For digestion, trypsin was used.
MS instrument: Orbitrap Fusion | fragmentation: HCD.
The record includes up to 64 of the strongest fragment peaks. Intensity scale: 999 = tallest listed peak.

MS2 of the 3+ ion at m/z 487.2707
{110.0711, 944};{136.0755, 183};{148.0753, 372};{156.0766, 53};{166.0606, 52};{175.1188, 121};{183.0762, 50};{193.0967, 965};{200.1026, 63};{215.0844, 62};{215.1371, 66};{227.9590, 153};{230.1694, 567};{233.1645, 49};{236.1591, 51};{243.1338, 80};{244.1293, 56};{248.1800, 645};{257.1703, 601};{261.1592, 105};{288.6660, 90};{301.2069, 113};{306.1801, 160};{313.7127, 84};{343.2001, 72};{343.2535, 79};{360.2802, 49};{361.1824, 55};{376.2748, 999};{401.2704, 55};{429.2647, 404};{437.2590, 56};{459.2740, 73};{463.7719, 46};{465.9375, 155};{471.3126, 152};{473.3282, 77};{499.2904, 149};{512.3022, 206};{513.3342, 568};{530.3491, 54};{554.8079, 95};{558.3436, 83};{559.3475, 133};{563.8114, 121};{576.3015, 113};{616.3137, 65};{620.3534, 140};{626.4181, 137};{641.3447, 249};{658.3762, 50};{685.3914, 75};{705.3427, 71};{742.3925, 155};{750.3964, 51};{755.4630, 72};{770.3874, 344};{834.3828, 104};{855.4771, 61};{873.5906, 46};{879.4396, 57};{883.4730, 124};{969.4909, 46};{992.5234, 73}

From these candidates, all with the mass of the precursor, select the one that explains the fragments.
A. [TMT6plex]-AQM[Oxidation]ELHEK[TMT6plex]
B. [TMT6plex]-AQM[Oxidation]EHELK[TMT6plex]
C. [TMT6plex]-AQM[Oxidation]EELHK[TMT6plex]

C fits best. Matches (b and y ions) = 6 for A, 6 for B and 11 for C.

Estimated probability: 0.99
Identified fragments: immonium H (110.0711), tag ion (230.1694), y2(2+) (257.1703), b1 (301.2069), y3(2+) (313.7127), y1 (376.2748), a2 (401.2704), b2 (429.2647), precursor-CH4SO(3+) (465.9375), b3-CH4SO (512.3022), y2 (513.3342), b3 (576.3015), y3 (626.4181), b4-CH4SO (641.3447), b4 (705.3427), y4 (755.4630), b5-CH4SO (770.3874), b5 (834.3828), b6-CH4SO (883.4730)